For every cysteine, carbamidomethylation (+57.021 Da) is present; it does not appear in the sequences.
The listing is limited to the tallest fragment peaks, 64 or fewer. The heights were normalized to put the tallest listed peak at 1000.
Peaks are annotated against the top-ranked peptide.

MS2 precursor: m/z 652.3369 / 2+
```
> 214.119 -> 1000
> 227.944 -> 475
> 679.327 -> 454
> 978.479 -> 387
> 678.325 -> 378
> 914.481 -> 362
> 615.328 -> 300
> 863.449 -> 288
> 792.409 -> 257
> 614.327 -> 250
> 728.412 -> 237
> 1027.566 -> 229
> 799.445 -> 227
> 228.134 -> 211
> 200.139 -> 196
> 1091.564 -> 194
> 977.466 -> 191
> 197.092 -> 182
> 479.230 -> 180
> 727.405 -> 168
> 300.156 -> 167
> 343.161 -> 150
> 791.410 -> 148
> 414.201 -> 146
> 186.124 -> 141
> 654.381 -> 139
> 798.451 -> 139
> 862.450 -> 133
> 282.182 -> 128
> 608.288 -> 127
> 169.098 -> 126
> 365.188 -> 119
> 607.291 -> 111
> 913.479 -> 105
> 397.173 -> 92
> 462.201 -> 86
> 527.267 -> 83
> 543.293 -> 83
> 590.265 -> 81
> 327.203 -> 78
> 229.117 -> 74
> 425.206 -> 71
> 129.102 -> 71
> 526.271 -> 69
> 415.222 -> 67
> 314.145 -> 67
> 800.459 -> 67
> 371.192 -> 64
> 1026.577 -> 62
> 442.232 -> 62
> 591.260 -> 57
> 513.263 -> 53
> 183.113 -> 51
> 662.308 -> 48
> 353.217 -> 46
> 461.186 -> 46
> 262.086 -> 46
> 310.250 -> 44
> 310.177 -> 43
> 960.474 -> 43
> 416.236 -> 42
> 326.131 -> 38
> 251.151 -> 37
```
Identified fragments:
ion	m/z
y1-H2O	129.102
a2	186.124
b2-NH3	197.092
y2-H2O	200.139
b2	214.119
internal-LDA	300.156
b3-NH3	310.177
internal-AQN	314.145
b3	327.203
internal-NLD	343.161
y3	365.188
internal-DALA	371.192
internal-NLDA	414.201
b4-NH3	425.206
b4	442.232
internal-AQNM[+15.9949]	461.186
y4-NH3	462.201
y4	479.230
b5	513.263
y5-CH4SO	543.293
y5-NH3	590.265
y5	607.291
y6-CH4SO	614.327
y6	678.325
y7	791.410
y8-CH4SO	798.451
y8	862.450
y9-CH4SO	913.479
y9	977.466
Matches:
  VNLDALAQNM[+15.9949]AK - 99%
Mods: oxidation on M10 | Formula: C54H94N16O19S | Calculated mass: 1302.6602 Da | Precursor error: -0.7 ppm | Matched intensity: 46% | Bond coverage: 8 of 11 | Neutral mass: 1302.659 Da | Order not shown by the fragments: V1-N2, M10-K12

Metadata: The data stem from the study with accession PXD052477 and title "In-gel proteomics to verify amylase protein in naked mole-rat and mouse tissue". Species in the dataset: Mus musculus and Heterocephalus glaber. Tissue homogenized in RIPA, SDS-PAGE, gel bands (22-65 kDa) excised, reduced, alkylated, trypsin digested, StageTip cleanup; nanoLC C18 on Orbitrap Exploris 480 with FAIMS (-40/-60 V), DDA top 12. Sample details: extract: in-gel tryptic digest. The digest was prepared with trypsin. Fragmentation: HCD; instrument: Orbitrap Exploris 480.